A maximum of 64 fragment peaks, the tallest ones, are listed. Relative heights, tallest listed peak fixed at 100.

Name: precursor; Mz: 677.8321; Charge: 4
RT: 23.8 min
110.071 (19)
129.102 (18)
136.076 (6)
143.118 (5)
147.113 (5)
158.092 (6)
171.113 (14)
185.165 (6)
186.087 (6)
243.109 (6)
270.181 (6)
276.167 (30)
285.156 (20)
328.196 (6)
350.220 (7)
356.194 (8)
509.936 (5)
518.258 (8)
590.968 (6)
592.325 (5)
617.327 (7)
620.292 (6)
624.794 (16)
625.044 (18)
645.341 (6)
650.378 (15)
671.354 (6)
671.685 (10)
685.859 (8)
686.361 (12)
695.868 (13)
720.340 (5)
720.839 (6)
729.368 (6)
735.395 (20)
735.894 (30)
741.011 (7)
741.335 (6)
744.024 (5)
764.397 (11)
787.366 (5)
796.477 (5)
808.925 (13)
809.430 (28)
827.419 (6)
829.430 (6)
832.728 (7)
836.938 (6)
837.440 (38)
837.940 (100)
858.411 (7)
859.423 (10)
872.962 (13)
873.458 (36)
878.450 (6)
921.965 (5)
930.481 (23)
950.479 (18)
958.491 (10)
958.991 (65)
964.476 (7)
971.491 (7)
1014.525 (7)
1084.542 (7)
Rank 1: VIHEGTDADGWHTLTVRAEAGTDTR 90%
PTMs: none
Elemental formula: C114H178N36O41
Theoretical neutral mass: 2707.2950 Da
Precursor mass error: +1.6 ppm
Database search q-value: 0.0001
Taxon: Akkermansia muciniphila
Measured neutral mass: 2707.299 Da
Stretches of unproven order: V1-I2, G5-D9, G10-W11, L14-E19, A20-D23, T24-R25
Identified fragments:
276.167: y2
620.292: y6
645.341: y12 2+
695.868: y13 2+
764.397: y14 2+
509.936: y14 3+
590.968: y16 3+
744.024: y21 3+
832.728: y23 3+
624.794: y23 4+
350.220: b3
158.092: y1-NH3
971.491: b18-H2O 2+
185.165: a2
110.071: immonium H
625.044: y23 4+ M+1
Probably co-isolated: LGNAGFVERAPAEVVNQEK, 3+, precursor 676.69. Ions: y1 147.113, b2 171.113, b3 285.156, b4 356.194, y4 518.258, y5 617.327

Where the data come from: Sample origin: Akkermansia muciniphila ATCC BAA-835. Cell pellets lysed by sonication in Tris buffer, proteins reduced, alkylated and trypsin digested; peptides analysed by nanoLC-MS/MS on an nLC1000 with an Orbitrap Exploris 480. Proteins were digested with trypsin. MS2 spectra: HCD, acquired on Orbitrap Exploris 480.